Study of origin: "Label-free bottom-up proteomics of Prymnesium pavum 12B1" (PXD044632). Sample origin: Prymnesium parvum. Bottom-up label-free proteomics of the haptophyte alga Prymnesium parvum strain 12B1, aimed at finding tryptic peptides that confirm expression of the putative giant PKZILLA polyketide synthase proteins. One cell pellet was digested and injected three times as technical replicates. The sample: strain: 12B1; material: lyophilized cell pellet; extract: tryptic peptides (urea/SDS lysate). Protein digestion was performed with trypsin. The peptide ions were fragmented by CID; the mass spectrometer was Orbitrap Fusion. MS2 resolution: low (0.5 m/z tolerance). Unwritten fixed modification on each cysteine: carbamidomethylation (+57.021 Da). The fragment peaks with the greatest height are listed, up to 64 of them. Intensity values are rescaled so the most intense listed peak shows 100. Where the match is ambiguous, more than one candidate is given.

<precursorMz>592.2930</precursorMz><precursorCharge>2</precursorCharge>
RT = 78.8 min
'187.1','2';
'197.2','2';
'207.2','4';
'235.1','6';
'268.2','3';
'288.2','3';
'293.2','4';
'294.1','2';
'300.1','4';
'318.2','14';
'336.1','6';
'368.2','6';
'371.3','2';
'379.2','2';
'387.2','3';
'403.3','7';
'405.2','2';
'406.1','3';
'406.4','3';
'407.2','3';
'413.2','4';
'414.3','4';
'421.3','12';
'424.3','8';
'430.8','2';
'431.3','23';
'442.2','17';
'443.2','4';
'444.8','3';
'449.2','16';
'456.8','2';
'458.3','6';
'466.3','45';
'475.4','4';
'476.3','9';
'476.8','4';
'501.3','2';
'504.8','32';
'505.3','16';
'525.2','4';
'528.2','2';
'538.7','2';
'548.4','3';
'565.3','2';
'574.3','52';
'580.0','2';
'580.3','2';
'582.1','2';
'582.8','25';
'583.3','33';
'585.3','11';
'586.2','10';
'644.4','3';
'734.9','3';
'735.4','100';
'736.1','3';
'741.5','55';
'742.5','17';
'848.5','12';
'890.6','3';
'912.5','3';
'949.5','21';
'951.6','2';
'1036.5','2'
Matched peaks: a2 (207.2) | b2 (235.1) | b3-H2O (318.2) | b3 (336.1) | y6++ (368.2) | a4 (421.3) | b4-H2O (431.3) | b4 (449.2) | y8-H2O++ (466.3) | y8++ (475.4) | y4 (525.2) | b5-H2O (528.2) | parent-H2O++ (583.3) | y6 (735.4) | y7 (848.5) | y8 (949.5) | y9 (1036.5)
Best hit: FSTLPICMSK
Confidence: almost certain
Mods: only the fixed ones | Molecular formula: C52H86N12O15S2 | Calculated monoisotopic mass: 1182.5777 Da | Mass error: -5.3 ppm | Share of listed intensity explained: 46% | Bond coverage: 5 of 9 | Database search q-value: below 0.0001 | From protein: formate--tetrahydrofolate ligase (AB1Y20_009274, A0AB34K080) | Observed mass: 1182.571 Da | Stretches of unproven order: P5-I6, C7-K10